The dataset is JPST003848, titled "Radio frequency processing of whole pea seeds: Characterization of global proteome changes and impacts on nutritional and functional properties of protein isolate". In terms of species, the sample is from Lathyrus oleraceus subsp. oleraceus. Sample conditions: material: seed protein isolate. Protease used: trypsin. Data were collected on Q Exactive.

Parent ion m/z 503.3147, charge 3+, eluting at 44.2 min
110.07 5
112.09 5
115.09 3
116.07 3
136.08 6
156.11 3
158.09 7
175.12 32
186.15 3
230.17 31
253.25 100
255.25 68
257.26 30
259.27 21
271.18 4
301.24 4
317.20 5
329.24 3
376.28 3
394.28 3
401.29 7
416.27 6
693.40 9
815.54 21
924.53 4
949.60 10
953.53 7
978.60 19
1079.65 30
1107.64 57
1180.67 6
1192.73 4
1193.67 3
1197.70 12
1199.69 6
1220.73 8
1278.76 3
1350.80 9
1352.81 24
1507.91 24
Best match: (tmt)-VK(tmt)EYELLR (near certain)
PTMs: a TMT 6/10/11-plex tag on the N-terminus and a TMT 6/10/11-plex tag on K2
Molecular formula: C64[13C]8H120N14[15N]2O18
Theoretical neutral mass: 1506.9176 Da
Precursor mass error: +3.1 ppm
Intensity explained: 40%
Bonds covered: 6 of 7
Precursor neutral mass: 1506.922 Da
Order taken from the database: K2-E3
Ions assigned:
110.07 5 ?
112.09 5 Imm-R-NH3
115.09 3 ?
116.07 3 ?
136.08 6 Imm-Y
156.11 3 ?
158.09 7 y1-NH3
175.12 32 y1
186.15 3 ?
230.17 31 cleaved tag
253.25 100 ?
255.25 68 ?
257.26 30 ?
259.27 21 ?
271.18 4 y2-NH3
301.24 4 a1
317.20 5 ?
329.24 3 b1
376.28 3 ?
394.28 3 ?
401.29 7 y3
416.27 6 ?
693.40 9 y5
815.54 21 b3
924.53 4 ?
949.60 10 ?
953.53 7 ?
978.60 19 b4
1079.65 30 a5
1107.64 57 b5
1180.67 6 ?
1192.73 4 a6
1193.67 3 ?
1197.70 12 ?
1199.69 6 ?
1220.73 8 b6
1278.76 3 ?
1350.80 9 ?
1352.81 24 ?
1507.91 24 ?